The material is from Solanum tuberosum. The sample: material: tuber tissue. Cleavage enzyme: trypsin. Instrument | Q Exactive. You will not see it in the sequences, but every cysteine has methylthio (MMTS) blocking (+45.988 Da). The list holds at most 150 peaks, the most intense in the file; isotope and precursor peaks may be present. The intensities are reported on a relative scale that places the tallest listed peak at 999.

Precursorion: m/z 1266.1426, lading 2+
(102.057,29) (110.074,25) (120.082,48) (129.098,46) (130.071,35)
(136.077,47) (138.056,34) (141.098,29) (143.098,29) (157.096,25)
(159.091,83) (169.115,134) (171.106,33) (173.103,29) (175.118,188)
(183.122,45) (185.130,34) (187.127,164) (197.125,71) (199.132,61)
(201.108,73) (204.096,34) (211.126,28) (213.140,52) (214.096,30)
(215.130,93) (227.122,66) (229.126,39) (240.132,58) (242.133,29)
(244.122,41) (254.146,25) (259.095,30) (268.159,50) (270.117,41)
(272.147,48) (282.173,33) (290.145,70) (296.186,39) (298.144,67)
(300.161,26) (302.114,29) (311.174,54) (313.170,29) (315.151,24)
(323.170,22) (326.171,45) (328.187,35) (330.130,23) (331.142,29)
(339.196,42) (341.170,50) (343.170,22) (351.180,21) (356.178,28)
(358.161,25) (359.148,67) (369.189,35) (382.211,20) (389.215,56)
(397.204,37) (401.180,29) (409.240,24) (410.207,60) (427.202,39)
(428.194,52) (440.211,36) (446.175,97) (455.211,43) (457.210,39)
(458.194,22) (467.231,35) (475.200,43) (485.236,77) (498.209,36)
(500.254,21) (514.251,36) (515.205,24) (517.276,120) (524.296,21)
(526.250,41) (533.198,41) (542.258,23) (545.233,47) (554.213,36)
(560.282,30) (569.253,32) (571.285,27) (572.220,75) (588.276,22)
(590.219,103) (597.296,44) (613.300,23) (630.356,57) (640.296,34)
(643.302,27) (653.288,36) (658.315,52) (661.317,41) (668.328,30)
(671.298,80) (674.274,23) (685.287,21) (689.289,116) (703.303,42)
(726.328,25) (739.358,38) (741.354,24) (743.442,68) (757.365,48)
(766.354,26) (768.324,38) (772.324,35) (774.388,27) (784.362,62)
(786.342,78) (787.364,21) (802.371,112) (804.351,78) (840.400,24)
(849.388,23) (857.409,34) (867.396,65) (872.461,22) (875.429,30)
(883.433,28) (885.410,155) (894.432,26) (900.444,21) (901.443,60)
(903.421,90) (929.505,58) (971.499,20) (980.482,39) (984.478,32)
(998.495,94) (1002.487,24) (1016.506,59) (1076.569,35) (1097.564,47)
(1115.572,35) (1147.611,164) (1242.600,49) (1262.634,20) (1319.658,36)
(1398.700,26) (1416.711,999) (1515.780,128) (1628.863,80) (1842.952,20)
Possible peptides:
#1 TIGSSGWDVLVPGDAFGELIQVDR [near certain, 99%]
Bonds covered: 16 of 23; Observed mass: 2530.271 Da; Stretches of unproven order: T1-W7, G17-E18
Peak assignments:
  102.057 immonium E
  120.082 immonium F
  159.091 immonium W
  175.118 y1
  290.145 y2
  302.114 internal WD
  328.187 internal DVL
  331.142 internal SGW
  389.215 y3
  401.180 internal WDV
  485.236 b6-H2O
  517.276 y4
  545.233 internal PGDAFG
  630.356 y5
  743.442 y6
  786.342 b8-H2O
  804.351 b8
  875.429 a9
  885.410 b9-H2O
  903.421 b9
  929.505 y8
  998.495 b10-H2O
  1016.506 b10
  1076.569 y9
  1097.564 b11-H2O
  1115.572 b11
  1147.611 y10
  1262.634 y11
  1319.658 y12
  1398.700 y13-H2O
  1416.711 y13
  1515.780 y14
  1628.863 y15
  1842.952 y17